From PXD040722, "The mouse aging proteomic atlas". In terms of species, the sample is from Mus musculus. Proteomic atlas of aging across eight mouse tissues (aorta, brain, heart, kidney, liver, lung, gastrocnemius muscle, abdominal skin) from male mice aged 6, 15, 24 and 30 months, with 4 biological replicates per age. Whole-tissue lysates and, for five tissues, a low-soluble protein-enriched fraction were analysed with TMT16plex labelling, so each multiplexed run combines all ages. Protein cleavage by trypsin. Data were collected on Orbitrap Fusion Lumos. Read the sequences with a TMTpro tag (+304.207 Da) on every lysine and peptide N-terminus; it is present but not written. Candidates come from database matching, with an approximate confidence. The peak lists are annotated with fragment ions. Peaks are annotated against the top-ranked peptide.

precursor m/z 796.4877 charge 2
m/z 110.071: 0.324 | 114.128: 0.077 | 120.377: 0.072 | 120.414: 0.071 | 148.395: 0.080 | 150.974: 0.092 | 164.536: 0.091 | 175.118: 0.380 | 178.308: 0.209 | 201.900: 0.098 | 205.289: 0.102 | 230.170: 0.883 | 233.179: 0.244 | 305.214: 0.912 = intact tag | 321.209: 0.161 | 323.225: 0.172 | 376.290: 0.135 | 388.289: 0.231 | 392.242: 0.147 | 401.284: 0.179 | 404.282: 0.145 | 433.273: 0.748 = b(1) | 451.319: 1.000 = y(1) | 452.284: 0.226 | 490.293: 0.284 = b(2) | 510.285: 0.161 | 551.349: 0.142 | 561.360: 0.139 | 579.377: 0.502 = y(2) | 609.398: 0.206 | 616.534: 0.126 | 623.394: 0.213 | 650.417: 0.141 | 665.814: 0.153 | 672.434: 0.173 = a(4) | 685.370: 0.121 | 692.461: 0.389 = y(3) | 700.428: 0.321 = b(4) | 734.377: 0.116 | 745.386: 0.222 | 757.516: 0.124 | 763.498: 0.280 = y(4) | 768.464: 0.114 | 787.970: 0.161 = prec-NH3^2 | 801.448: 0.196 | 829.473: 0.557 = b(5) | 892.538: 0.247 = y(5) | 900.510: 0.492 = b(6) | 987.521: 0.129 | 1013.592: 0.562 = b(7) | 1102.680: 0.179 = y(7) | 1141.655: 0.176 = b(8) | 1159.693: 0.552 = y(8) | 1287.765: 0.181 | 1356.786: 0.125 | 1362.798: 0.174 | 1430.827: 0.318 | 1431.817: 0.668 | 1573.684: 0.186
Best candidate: QGPIEAIQK (99%)
PTMs: only the fixed ones
Theoretical neutral mass: 1590.9590 Da
Share of listed intensity explained: 48%
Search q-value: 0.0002
Measured neutral mass: 1590.961 Da